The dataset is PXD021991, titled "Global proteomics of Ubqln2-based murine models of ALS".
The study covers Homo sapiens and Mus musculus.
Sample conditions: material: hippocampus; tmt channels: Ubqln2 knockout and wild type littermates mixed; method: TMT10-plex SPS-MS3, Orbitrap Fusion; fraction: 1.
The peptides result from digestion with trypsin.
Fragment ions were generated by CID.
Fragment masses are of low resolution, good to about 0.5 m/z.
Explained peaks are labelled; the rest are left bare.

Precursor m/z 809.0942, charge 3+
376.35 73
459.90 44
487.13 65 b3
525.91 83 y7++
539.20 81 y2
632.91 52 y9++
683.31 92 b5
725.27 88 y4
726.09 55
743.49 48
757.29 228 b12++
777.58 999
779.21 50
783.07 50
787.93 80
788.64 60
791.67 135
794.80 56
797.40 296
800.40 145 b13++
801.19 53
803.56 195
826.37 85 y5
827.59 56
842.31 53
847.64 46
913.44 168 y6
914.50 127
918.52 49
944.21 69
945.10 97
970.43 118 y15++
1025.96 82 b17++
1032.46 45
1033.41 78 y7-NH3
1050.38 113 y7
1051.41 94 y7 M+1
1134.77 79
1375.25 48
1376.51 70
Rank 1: (+229.16)-ASVPVYADETLHSTGEYK(+229.16)
Assignment confidence: 0.99
PTMs: a TMT 6/10/11-plex tag on the N-terminus and a TMT 6/10/11-plex tag on K18 | Molecular formula: C103[13C]8H171N23[15N]2O35 | Precursor error: +1.2 ppm | Share of listed intensity explained: 35% | Cleavages seen: 9 of 17 | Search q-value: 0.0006 | Protein: Adherens junction-associated protein 1 (Ajap1, A2ALI5) | Protein's organism: Mus musculus | Observed mass: 2424.261 Da